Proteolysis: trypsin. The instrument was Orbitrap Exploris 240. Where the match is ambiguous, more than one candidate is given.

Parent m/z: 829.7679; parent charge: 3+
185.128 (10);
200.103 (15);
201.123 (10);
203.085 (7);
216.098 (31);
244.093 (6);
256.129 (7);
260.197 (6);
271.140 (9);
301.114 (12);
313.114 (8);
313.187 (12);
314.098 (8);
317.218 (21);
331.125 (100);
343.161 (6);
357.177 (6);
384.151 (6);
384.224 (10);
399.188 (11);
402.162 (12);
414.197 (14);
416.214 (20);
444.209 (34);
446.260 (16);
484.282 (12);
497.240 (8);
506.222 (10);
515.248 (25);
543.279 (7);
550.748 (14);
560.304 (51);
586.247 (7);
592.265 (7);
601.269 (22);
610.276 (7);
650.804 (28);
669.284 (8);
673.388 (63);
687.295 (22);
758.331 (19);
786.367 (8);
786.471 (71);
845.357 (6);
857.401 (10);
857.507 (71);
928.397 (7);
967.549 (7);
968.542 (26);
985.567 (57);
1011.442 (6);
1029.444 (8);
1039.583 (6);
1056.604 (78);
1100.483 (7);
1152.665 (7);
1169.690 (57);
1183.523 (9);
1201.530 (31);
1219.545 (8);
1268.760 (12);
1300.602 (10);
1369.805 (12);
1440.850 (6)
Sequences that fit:
1) TNDIAGDGTTTATVLAQAILNEGIK - 0.99
Mods: none; Calculated mass: 2486.2864 Da; Intensity explained: 85%; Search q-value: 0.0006; Order not shown by the fragments: T1-N2, G6-D7, G8-T9, I24-K25
Annotated peaks: [(331.125, "b3"), (1056.604, "y10"), (857.507, "y8"), (786.471, "y7"), (673.388, "y6"), (985.567, "y9"), (1169.690, "y11"), (560.304, "y5"), (444.209, "b4"), (216.098, "b2"), (1201.530, "b13-H2O"), (968.542, "y9-NH3"), (515.248, "b5"), (687.295, "b7"), (317.218, "y3"), (416.214, "a4"), (446.260, "y4"), (200.103, "int. AQ"), (414.197, "int. NDIA"), (1369.805, "y13"), (313.187, "int. LAQ"), (484.282, "y9-H2O++"), (1268.760, "y12"), (301.114, "int. NEG"), (384.224, "int. LAQA"), (201.123, "int. TV"), (1300.602, "b14-H2O"), (185.128, "int. IA"), (271.140, "int. AQA"), (314.098, "b3-NH3"), (669.284, "b7-H2O"), (1219.545, "b13"), (313.114, "b3-H2O"), (1029.444, "b11-H2O"), (497.240, "b5-H2O"), (543.279, "y5-NH3"), (928.397, "b10-H2O"), (1100.483, "b12-H2O"), (967.549, "y9-H2O"), (1152.665, "y11-NH3"), (845.357, "b9"), (1440.850, "y14"), (357.177, "int. LNE"), (260.197, "y2"), (244.093, "int. NE"), (1039.583, "y10-NH3"), (343.161, "int. NDI")]